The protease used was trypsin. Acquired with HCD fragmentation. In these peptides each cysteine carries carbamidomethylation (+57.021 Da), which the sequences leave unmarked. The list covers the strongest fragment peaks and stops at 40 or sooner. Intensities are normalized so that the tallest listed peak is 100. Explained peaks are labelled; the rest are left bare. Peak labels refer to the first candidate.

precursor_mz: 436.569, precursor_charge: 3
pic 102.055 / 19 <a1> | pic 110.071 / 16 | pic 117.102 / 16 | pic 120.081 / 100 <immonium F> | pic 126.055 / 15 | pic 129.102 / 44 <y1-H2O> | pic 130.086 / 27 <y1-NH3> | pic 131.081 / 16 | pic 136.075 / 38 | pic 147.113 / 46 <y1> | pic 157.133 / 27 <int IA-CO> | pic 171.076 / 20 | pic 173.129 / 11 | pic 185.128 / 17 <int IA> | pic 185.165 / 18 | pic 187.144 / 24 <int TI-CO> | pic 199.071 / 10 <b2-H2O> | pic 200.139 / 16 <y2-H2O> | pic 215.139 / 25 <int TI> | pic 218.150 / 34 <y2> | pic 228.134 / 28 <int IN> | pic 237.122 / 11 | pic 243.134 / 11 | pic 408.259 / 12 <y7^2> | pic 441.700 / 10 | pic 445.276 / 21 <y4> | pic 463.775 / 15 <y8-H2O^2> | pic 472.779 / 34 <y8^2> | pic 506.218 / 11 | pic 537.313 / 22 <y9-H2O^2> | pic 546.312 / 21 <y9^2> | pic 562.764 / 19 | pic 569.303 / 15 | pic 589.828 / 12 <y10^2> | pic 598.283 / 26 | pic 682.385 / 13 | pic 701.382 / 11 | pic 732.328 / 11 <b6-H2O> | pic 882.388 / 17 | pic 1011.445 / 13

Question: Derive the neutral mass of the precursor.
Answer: The expression (m/z − 1.00728) × 3 evaluates to 1306.685 Da.

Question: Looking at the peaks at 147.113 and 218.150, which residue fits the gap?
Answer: Peak-to-peak difference 71.037; matches alanine (A), residue mass 71.037.

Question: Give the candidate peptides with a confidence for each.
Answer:
- ESFERTINIAK	99%

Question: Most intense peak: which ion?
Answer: The peak at m/z 120.081 is the ion immonium F, which here means the immonium ion of phenylalanine.